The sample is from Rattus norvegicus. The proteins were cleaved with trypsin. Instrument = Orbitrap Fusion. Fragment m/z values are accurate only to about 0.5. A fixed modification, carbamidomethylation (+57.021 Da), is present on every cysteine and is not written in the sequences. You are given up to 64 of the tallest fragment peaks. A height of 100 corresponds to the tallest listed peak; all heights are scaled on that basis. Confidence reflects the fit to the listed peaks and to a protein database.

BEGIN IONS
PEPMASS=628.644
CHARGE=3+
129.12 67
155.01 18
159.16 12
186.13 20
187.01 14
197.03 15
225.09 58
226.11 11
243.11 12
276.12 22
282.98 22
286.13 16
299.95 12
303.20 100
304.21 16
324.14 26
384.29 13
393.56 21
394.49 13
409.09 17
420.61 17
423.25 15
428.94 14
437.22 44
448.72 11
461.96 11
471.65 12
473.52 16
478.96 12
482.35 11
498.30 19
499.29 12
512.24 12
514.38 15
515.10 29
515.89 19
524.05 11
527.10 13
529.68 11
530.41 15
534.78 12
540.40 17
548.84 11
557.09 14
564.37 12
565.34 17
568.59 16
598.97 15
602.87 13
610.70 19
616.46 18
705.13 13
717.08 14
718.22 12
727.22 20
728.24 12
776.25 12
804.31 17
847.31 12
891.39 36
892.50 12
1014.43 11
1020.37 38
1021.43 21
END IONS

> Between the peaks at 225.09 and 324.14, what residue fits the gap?
Measured gap 99.05 versus residue mass 99.07: a match to valine (V).

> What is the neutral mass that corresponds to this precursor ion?
A neutral mass of 1882.910 Da follows from (m/z − 1.00728) × 3.

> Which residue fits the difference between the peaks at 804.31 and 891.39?
Subtraction gives 87.08, which matches the residue mass of serine (S) (87.03).

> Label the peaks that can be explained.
{"a2": 197.03, "b2": 225.09, "y2-NH3": 286.13, "y2": 303.20, "b3": 324.14, "b4": 437.22, "y4 or y14-H2O+++": 515.10, "b5": 565.34, "y7": 804.31, "y8": 891.39, "y8 M+1": 892.50, "y9": 1020.37, "y9 M+1": 1021.43}

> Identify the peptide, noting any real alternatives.
1. HSVIQNGKESSTTPDQR | 0.99

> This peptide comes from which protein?
non-specific serine/threonine protein kinase (Mark3, A0A8I6GIW6), residues 519 to 535.

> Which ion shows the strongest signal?
The identity of the m/z 303.20 peak is y2: the last 2 residues (QR), charge 1+.

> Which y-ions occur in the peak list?
y2, y7, y8 and y9.

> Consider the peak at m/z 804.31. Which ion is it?
The ion observed at m/z 804.31 is y7. It represents the last 7 residues (STTPDQR), charge 1+.